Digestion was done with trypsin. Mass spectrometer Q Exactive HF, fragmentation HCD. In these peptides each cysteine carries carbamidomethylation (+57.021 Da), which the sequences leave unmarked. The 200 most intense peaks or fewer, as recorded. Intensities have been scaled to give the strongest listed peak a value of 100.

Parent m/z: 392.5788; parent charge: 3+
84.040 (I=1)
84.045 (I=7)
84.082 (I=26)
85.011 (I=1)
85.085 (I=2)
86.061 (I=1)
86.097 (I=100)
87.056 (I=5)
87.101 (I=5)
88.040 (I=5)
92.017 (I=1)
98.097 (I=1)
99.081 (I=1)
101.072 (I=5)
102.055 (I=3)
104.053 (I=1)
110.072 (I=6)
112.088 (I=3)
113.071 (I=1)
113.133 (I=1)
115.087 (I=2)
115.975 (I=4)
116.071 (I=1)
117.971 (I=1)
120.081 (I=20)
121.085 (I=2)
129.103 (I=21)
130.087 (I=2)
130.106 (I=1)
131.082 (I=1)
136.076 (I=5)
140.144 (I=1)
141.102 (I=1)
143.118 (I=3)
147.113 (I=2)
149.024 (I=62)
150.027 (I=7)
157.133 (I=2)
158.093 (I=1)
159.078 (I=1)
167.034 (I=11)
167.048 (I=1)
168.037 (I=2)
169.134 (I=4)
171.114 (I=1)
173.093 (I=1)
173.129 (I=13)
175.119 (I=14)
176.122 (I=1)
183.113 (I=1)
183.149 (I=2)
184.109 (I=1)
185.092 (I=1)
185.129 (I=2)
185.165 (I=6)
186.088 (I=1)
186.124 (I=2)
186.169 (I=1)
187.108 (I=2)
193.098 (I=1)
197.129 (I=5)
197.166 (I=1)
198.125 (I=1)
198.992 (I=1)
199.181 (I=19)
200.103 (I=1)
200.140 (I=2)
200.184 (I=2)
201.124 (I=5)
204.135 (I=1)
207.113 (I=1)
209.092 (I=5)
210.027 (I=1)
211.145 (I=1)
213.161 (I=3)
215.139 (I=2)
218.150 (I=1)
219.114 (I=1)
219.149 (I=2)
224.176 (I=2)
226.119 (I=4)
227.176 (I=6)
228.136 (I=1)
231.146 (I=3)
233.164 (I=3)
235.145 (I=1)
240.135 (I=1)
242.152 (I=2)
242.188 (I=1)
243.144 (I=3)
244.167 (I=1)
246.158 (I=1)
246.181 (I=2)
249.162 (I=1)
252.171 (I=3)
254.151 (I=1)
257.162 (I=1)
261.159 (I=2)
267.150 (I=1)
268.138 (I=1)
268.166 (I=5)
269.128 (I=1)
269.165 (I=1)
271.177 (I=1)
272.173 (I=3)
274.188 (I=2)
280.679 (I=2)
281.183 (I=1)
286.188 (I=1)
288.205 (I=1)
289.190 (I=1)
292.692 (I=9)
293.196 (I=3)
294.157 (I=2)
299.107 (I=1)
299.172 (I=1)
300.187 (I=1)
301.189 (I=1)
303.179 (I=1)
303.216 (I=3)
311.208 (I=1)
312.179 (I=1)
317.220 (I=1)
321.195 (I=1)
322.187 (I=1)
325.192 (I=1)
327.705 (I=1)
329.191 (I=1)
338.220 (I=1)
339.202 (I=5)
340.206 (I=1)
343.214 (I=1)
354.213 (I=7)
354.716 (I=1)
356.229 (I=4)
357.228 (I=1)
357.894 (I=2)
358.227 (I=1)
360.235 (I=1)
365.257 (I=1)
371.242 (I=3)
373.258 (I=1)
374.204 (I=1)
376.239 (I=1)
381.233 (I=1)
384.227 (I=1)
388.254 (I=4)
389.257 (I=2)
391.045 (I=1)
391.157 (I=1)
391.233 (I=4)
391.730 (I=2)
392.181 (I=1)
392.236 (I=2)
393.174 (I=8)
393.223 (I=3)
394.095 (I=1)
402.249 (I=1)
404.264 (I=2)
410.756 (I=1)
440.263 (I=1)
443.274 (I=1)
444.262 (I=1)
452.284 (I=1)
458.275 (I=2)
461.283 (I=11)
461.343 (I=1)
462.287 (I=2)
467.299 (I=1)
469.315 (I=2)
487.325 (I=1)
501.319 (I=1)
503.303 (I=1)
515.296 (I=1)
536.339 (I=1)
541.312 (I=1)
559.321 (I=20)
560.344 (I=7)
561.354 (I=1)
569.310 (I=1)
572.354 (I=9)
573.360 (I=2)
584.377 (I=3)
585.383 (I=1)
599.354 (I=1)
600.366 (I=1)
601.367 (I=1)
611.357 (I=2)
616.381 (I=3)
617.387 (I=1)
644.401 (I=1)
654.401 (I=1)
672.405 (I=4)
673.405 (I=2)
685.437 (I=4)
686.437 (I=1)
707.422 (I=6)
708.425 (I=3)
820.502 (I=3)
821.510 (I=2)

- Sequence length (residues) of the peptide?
  10 residues in total.

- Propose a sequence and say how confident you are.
  NKILFVGTKR
ID confidence: secure
Runners-up: none

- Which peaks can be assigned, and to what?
  84.082: imm. K-NH3, 85.085: imm. K-NH3 13C, 86.097: imm. L/I, 87.056: a1, 87.101: imm. L/I 13C, 112.088: imm. R-NH3, 113.071: b2-H2O^2, 120.081: imm. F, 121.085: imm. F 13C, 158.093: y1-NH3, 175.119: y1, 176.122: y1 13C, 226.119: b2-NH3, 231.146: y4^2, 243.144: b2, 280.679: y5^2, 281.183: y5^2 13C, 286.188: y2-NH3, 303.216: y2, 338.220: b3-H2O, 339.202: b3-NH3, 340.206: b3-NH3 13C, 354.213: y6^2, 354.716: y6^2 13C, 356.229: b3, 404.264: y3, 410.756: y7^2, 443.274: y4-H2O, 444.262: y4-NH3, 452.284: b4-NH3, 461.283: y4, 462.287: y4 13C, 467.299: y8^2, 469.315: b4, 560.344: y5, 599.354: b5-NH3, 616.381: b5, 617.387: b5 13C, 707.422: y6, 708.425: y6 13C, 820.502: y7, 821.510: y7 13C